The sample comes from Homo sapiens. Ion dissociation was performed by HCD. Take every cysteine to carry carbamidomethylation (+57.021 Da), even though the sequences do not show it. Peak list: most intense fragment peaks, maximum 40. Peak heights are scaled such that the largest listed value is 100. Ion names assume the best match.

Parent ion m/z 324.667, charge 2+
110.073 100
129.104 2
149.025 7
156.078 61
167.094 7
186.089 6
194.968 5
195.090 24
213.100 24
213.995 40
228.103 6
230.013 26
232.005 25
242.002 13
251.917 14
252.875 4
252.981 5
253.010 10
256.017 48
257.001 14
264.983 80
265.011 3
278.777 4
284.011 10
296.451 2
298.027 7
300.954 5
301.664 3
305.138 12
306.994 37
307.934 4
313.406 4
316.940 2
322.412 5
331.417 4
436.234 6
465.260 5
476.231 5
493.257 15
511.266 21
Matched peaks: 110.073 immonium H; 156.078 y1+; 167.094 a2+; 186.089 int GQ; 195.090 b2+; 213.100 y2+; 305.138 b3-H2O+; 436.234 b4+; 465.260 a5+; 476.231 b5-NH3+; 493.257 b5+; 511.266 y5+
Top candidate: HGQLGH
Reliability: highly likely, 85%
Next best: none close
Mods: none; Formula: C27H41N11O8; Cleavages seen: 4 of 5; Precursor neutral mass: 647.319 Da; Order not fixed by the main ion series: Q3-L4